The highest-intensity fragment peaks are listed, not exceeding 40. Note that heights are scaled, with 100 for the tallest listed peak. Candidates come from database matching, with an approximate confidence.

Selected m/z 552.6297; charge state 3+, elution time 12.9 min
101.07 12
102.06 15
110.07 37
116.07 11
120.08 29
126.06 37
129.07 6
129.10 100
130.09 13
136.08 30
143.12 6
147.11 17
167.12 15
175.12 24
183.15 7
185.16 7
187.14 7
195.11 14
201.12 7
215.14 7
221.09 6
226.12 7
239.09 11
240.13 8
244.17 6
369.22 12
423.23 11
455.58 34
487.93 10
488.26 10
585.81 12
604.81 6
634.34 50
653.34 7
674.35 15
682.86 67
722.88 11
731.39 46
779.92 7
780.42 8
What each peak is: y1 at 175.12, y3 at 369.22, y9^2+ at 585.81, y10^2+ at 634.34, y11^2+ at 682.86, y11^3+ at 455.58, y12^2+ at 731.39, y12^3+ at 487.93, y13^2+ at 779.92, b2 at 195.11, y11-NH3^2+ at 674.35, y12-NH3^2+ at 722.88, a2 at 167.12, Q immonium at 101.07, F immonium at 120.08, y12^3+ isotope at 488.26, y13^2+ isotope at 780.42
Best candidate: PPPPPFQNQQRPPR (confidence 99%)
Theoretical neutral mass: 1654.8692 Da
Precursor mass error: -1.2 ppm
Intensity explained: 51%
Bonds covered: 7 of 13
From protein: Proline-rich protein 4 (PRR4, Q16378)
Protein positions: 83-96
Neutral mass: 1654.867 Da
Residues the ladder does not order: F6-R11

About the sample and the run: Organism of origin: Homo sapiens. Sample details: material: peripheral blood mononuclear cells; treatment: inflammatory stimulation plus dexamethasone; extract: cytoplasmic proteins. Fragmented by HCD.